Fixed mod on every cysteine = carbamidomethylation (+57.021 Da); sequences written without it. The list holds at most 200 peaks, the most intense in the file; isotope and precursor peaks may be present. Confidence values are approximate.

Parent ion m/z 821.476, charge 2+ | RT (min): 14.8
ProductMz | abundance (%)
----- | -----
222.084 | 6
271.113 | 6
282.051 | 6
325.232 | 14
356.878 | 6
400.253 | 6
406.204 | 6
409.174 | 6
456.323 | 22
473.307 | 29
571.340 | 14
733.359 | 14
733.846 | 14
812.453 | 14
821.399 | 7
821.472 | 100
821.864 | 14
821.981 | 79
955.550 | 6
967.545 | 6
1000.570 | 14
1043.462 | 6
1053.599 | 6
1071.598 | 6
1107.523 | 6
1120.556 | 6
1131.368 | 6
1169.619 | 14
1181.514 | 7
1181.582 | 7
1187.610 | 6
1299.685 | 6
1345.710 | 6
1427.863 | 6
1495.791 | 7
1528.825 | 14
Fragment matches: y4 (473.307), y9 (1000.570), y10 +A (1071.598), y12 +ID (1299.685), y14 +TK (1528.825), b4 (456.323), b5 +D (571.340), b11 (1169.619), y10-H2O (1053.599), parent-H2O(2+) (812.453), parent(2+) (821.472), parent(2+) 13C (821.981)
Plausible peptides:
- LTKIDAVDDVVPTKK, probable, 90%
Modified residues: none | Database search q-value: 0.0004 | Precursor neutral mass: 1640.937 Da | Order not shown by the fragments: T2-K3, V7-V11, P12-K15

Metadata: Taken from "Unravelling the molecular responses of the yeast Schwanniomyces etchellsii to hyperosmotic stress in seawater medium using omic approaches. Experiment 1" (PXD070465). The proteins were cleaved with trypsin. Instrument for these spectra: TripleTOF 6600+.